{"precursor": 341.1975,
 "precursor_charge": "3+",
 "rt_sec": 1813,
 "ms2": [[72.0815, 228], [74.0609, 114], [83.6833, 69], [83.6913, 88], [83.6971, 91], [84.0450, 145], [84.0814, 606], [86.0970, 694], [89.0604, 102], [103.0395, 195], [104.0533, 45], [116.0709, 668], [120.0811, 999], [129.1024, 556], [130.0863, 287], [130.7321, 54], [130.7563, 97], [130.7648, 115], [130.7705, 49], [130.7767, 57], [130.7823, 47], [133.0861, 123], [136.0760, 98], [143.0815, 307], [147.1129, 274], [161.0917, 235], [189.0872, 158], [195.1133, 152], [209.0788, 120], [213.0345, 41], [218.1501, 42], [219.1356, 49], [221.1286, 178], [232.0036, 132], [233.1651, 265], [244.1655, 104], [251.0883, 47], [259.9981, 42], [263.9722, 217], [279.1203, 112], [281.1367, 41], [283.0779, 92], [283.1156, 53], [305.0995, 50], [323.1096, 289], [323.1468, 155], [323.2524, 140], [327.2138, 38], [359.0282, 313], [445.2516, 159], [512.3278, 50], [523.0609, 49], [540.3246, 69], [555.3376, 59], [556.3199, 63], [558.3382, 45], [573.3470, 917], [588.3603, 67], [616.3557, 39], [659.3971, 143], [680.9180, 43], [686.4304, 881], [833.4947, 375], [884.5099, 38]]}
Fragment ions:
y1(2+) 74.0609
imm K-17 84.0814
imm L/I 86.0970
imm F 120.0811
y1-18 129.1024
y1-17 130.0863
AA internal 143.0815
y1 147.1129
a2 161.0917
b2 189.0872
y2 218.1501
IGR internal 327.2138
y6-17 556.3199
y6 573.3470
y7 686.4304
y8 833.4947
Top hit: STFIGRAAAK
Reliability: 99%
Elemental formula: C45H76N14O13; Monoisotopic mass: 1020.5716 Da; Error: -0.9 ppm; Bonds covered: 5 of 9; From protein: Nucleolar protein 56 (NOP56, O00567); Protein positions: 354-363; Taxon: Homo sapiens; Order taken from the database: S1-T2, G5-A8

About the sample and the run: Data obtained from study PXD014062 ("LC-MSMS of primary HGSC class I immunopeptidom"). Taxonomy: Homo sapiens. Sample details: material: ovarian tumor tissue; clinical group: high-grade serous ovarian carcinoma; extract: MHC class I immunoprecipitated peptides (W6/32). No protease was added before measurement. Instrument used: Q Exactive HF.